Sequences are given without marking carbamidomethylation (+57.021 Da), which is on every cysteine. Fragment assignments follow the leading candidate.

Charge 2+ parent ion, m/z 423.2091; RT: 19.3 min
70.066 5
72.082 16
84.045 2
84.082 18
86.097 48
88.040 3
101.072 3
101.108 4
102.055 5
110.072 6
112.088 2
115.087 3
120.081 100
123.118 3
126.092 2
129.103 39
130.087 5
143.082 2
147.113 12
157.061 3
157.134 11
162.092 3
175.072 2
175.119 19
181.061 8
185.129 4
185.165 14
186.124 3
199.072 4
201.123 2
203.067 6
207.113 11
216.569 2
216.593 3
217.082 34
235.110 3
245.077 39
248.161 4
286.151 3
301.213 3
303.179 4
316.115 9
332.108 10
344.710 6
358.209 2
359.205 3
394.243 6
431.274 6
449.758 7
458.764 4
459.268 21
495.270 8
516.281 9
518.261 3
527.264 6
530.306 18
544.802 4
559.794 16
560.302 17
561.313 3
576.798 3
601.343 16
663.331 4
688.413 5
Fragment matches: 175.119 (y1 +R), 303.179 (y2 +Q), 459.268 (y4 +GV), 530.306 (y5 +A), 601.343 (y6 +A), 245.077 (b2 +DE), 316.115 (b3 +A), 286.151 (y2-NH3), 88.040 (a1), 217.082 (a2), 72.082 (imm. V), 84.045 (imm. E-H2O), 101.072 (imm. Q), 102.055 (imm. E), 112.088 (imm. R-NH3)
Peptide call: DEAAGVQR
Assignment confidence: 0.98
Mods: none
Matched intensity: 30%
Cleavages seen: 5 of 7
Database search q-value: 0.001
Observed mass: 844.404 Da
Order taken from the database: D1-E2, G5-V6

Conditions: In terms of species, the sample is from Ectocarpus siliculosus. Recorded for this sample: strain: Ec32; material: histones from isolated nuclei; extract: acid-extracted histones, SDS-PAGE gel band, protease digest. Cleaved with trypsin. The mass spectrometer used was Q Exactive HF-X, with HCD as the fragmentation method.